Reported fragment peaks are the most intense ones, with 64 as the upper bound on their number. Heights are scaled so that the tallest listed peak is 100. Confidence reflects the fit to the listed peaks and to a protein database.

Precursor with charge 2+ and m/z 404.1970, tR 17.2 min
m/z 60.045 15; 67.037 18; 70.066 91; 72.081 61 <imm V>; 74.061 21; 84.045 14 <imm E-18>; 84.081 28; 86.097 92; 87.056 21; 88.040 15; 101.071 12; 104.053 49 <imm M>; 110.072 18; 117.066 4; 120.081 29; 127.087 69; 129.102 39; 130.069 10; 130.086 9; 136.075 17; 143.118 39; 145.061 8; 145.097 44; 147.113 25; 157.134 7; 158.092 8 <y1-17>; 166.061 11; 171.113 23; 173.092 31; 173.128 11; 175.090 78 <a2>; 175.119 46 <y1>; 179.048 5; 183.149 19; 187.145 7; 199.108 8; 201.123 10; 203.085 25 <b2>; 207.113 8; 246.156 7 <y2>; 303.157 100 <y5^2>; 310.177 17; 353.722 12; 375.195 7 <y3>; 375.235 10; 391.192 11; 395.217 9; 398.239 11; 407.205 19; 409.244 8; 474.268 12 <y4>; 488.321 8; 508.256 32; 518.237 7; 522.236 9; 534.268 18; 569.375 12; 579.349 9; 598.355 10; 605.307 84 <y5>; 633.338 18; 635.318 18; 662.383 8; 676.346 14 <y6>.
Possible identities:
- MAMVEAR [0.99]
Modified residues: none
Chemical formula: C32H58N10O10S2
Bond coverage: 6 of 6
Order taken from the database: none

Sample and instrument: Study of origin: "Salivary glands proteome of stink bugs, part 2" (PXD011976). Taxon: Nezara viridula. Recorded for this sample: material: salivary glands; sex and stage: mature female; extract: soluble protein extract, trypsin digest. The proteins had been digested by trypsin. Source instrument: Q Exactive Plus.